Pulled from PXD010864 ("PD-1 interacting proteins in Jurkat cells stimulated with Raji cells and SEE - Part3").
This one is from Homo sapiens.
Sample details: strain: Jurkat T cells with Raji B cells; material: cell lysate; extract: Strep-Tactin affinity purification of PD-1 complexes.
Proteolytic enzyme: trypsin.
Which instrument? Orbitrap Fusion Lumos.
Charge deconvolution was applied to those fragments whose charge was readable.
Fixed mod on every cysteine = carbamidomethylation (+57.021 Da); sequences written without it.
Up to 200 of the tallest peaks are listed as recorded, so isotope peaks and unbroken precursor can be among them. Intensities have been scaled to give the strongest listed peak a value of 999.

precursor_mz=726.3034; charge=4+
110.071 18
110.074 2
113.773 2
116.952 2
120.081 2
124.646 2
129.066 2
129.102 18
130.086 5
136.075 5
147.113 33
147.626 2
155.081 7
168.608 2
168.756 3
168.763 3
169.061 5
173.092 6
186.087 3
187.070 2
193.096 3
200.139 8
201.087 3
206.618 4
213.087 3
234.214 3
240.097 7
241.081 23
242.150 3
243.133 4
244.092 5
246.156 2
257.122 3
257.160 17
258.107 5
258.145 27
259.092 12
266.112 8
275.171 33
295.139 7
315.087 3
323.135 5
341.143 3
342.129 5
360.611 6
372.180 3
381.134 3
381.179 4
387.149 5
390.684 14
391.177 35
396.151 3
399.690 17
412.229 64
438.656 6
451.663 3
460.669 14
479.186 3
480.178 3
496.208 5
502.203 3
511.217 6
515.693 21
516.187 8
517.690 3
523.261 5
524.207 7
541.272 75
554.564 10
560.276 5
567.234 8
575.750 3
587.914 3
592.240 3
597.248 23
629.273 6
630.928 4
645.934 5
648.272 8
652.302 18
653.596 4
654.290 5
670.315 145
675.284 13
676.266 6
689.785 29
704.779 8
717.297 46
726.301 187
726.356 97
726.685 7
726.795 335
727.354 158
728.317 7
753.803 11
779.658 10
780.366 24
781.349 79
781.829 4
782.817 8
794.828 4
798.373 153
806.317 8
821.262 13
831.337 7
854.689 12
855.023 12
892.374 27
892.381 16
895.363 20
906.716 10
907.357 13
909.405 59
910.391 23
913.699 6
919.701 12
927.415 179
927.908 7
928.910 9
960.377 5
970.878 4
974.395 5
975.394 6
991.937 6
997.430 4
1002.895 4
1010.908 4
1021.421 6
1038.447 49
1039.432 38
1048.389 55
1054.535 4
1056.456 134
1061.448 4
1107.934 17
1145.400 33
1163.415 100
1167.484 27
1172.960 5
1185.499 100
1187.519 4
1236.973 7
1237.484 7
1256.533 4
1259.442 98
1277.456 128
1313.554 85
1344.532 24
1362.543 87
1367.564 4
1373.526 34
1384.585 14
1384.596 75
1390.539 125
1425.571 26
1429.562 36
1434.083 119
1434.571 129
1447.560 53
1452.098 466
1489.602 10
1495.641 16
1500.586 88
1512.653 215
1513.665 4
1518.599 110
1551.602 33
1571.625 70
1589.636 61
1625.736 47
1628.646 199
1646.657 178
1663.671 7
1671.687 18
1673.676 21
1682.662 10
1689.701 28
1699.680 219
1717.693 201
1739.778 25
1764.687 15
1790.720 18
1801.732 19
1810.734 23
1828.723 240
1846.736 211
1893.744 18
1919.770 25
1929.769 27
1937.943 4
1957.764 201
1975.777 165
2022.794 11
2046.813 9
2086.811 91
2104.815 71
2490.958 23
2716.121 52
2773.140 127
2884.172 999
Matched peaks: 110.071 -> Imm-H, 129.066 -> GA internal, 129.102 -> y1-H2O, 130.086 -> y1-NH3, 147.113 -> y1, 155.081 -> GP internal, 169.061 -> b2-H2O, 173.092 -> AE-CO internal, 187.070 -> b2, 201.087 -> AE internal, 206.618 -> y3++, 240.097 -> EQ-H2O internal, 241.081 -> EE-H2O internal, 242.150 -> LGA internal, 244.092 -> QD internal, 257.122 -> GAAG internal, 257.160 -> y2-H2O, 258.107 -> EQ internal, 258.145 -> y2-NH3, 259.092 -> EE internal, 266.112 -> b3-H2O, 275.171 -> y2, 323.135 -> b4-H2O, 341.143 -> b4, 381.179 -> PGPE internal, 387.149 -> EEQ internal, 390.684 -> y6-H2O++, 391.177 -> y6-NH3++, 396.151 -> EEH internal, 399.690 -> y6++, 412.229 -> y3, 523.261 -> y4-H2O, 524.207 -> QEEH internal, 541.272 -> y4, 567.234 -> b6, 648.272 -> y11-H2O++, 652.302 -> y5-H2O, 670.315 -> y5, 726.301 -> parent++++, 728.317 -> y13++, 780.366 -> y6-H2O, 781.349 -> y6-NH3, 798.373 -> y6, 821.262 -> b8, 854.689 -> y23+++, 855.023 -> y23+++ iso1, 909.405 -> y7-H2O, 910.391 -> y7-NH3, 927.415 -> y7, 991.937 -> y18++, 1038.447 -> y8-H2O, 1039.432 -> y8-NH3, 1048.389 -> b10, 1056.456 -> y8, 1145.400 -> b11-H2O, 1163.415 -> b11, 1167.484 -> y9-H2O, 1185.499 -> y9, 1256.533 -> y10, 1259.442 -> b12-H2O, 1277.456 -> b12, 1313.554 -> y11, 1362.543 -> a13, 1367.564 -> y12-NH3, 1384.596 -> y12, 1390.539 -> b13, 1429.562 -> b14-H2O, 1447.560 -> b14, 1500.586 -> b15-H2O, 1512.653 -> y14, 1513.665 -> y14 iso1, 1518.599 -> b15, 1571.625 -> b16-H2O, 1589.636 -> b16, 1625.736 -> y15, 1628.646 -> b17-H2O, 1646.657 -> b17, 1689.701 -> a18, 1699.680 -> b18-H2O, 1717.693 -> b18, 1739.778 -> y16, 1828.723 -> b19-H2O, 1846.736 -> b19, 1957.764 -> b20-H2O, 1975.777 -> b20, 2086.811 -> b21-H2O, 2104.815 -> b21, 2490.958 -> b24, 2716.121 -> y25, 2773.140 -> y26
Putative peptide: EGPGPEDTVQDNLGAAGAEEEQEEHQK with a calcium ion in place of two protons (+37.947 Da) (unlocalised), 0.90
Protein: Lymphocyte-specific protein 1 (LSP1, P33241); Position in protein: 143-169; Species: Homo sapiens